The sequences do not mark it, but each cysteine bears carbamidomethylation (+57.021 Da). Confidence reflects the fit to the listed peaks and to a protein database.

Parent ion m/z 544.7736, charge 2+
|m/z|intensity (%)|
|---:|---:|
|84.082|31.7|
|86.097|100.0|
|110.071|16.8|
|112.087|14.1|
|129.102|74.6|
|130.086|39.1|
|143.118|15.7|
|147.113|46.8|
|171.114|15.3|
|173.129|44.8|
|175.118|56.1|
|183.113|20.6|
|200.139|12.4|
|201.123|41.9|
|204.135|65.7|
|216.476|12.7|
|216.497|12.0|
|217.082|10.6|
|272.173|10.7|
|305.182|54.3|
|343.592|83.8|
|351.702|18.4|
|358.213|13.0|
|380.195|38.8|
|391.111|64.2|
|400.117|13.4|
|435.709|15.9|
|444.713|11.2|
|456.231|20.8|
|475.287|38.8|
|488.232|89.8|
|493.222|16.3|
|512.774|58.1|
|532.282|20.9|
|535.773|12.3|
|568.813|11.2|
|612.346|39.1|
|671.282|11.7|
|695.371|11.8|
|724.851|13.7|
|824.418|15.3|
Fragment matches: y1 +K = 147.11, y2 +G = 204.14, y3 +T = 305.18, y5 +AV = 475.29, y6 +H = 612.35, y7++ +M[Oxidation] = 380.20, y8++ +E = 444.71, y9++ +S = 488.23, b2 +LS = 201.12, y1-H2O = 129.10, y1-NH3 = 130.09, y8-H2O++ = 435.71, y9-CH4SO++ = 456.23, b2-H2O = 183.11, a2 = 173.13, parent-CH4SO++ = 512.77, parent-H2O++ = 535.77, int AV-CO = 143.12, int AV = 171.11, int SE = 217.08, imm K-NH3 = 84.08, imm L/I = 86.10, imm H = 110.07
Peptide: LSEM[Oxidation]HAVTGK
Estimated confidence: very strong
Mods: oxidation on M4; Chemical formula: C45H77N13O16S; Calculated mass: 1087.5332 Da; Precursor error: -0.5 ppm; Bond coverage: 8 of 9; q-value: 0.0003; From protein: Aminotransferase (FRAAL0507, Q0RTB9); Protein's organism: Frankia alni; Precursor neutral mass: 1087.533 Da; Order taken from the database: A6-V7

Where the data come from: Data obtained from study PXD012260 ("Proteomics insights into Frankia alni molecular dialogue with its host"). The sample material stems from Frankia alni ACN14a. Conditions of this sample: strain: ACN14a. The digestion used trypsin. MS instrument: Q Exactive.